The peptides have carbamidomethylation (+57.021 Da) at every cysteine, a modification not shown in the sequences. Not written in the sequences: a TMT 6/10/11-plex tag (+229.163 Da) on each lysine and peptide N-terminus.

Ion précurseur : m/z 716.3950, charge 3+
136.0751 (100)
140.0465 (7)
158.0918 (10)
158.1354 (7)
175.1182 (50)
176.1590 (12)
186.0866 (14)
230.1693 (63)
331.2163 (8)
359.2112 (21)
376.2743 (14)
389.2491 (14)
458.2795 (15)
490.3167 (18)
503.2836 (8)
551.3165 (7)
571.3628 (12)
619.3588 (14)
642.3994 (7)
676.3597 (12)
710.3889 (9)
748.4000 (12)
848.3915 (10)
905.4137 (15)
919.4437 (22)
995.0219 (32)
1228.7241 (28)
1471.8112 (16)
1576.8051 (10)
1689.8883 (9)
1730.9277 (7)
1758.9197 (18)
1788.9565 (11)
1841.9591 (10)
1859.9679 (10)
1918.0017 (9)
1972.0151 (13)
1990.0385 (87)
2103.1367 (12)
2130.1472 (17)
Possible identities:
- EVLANKDNETGETIR 99%
Modified residues: only the fixed ones
Formula: C85[13C]8H157N23[15N]2O32
Share of listed intensity explained: 47%
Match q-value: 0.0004
Organism: Nematostella vectensis
Neutral mass: 2146.163 Da
Residues the ladder does not order: N5-D7, N8-E9, T10-E12
Peak annotations:
* 158.0918 = y1-NH3
* 175.1182 = y1
* 230.1693 = tag ion
* 331.2163 = a1
* 359.2112 = b1
* 389.2491 = y3
* 458.2795 = b2
* 571.3628 = b3
* 642.3994 = b4
* 676.3597 = y6
* 710.3889 = p-H2O^3+
* 919.4437 = y8
* 1228.7241 = b7
* 1471.8112 = b9
* 1576.8051 = y12
* 1689.8883 = y13
* 1730.9277 = a12
* 1758.9197 = b12
* 1788.9565 = y14
* 1841.9591 = b13-H2O
* 1859.9679 = b13

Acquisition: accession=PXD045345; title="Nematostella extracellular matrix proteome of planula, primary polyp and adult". The sample is from Nematostella vectensis. Conditions of this sample: material: decellularized mesoglea (extracellular matrix). Cleaved with trypsin. Run on Q Exactive.